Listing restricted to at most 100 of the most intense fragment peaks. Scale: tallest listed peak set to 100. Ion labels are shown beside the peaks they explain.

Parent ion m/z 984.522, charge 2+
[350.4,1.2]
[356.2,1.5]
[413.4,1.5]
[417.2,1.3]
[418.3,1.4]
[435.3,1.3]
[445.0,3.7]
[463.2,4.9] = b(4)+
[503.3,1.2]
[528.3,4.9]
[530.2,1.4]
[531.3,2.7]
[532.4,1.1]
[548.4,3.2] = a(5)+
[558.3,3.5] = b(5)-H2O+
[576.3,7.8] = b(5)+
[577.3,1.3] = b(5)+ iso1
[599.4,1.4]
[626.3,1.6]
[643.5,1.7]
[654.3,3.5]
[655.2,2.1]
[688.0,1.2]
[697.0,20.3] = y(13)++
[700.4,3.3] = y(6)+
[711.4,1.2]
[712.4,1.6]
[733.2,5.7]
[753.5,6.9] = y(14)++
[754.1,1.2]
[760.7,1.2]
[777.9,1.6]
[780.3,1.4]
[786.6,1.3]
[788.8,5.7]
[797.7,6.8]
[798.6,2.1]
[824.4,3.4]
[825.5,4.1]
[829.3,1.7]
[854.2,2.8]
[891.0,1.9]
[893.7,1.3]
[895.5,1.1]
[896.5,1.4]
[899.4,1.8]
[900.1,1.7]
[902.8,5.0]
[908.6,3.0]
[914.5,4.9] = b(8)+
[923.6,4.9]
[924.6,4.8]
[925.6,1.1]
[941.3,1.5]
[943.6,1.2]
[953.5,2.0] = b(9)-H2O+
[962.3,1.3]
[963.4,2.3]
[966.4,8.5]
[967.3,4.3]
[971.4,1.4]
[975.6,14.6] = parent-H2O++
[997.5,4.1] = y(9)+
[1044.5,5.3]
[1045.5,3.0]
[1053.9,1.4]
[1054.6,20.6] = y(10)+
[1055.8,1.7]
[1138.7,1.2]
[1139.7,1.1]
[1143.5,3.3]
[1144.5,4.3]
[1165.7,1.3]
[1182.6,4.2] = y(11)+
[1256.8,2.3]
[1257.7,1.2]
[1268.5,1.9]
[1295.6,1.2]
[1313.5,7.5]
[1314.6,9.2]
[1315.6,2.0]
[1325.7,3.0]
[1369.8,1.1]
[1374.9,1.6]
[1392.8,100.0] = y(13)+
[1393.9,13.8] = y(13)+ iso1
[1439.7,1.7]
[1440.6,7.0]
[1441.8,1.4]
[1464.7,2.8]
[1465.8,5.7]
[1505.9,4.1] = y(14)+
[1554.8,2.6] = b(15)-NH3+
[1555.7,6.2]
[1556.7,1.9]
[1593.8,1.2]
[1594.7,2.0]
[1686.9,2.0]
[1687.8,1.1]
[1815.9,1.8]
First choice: EGYIIPLQGPSLTTTESR[Label:13C(6)]
Certainty: 0.99
Alternative assignments: n/a
Modified residues: a heavy SILAC label on R18; Calculated monoisotopic mass: 1967.0307 Da; Measured neutral mass: 1967.029 Da

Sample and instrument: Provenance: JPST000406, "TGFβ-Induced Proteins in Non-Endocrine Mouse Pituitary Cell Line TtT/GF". Organism of origin: Mus musculus. Experimental condition: strain: TtT/GF; material: cultured cells; silac mix: vehicle (light) and SB431542 TGFβ receptor I inhibitor (heavy); fraction: fraction 3. Protease: trypsin. Which instrument? LTQ Orbitrap. Low-resolution MS/MS; allow 0.5 m/z on fragment masses.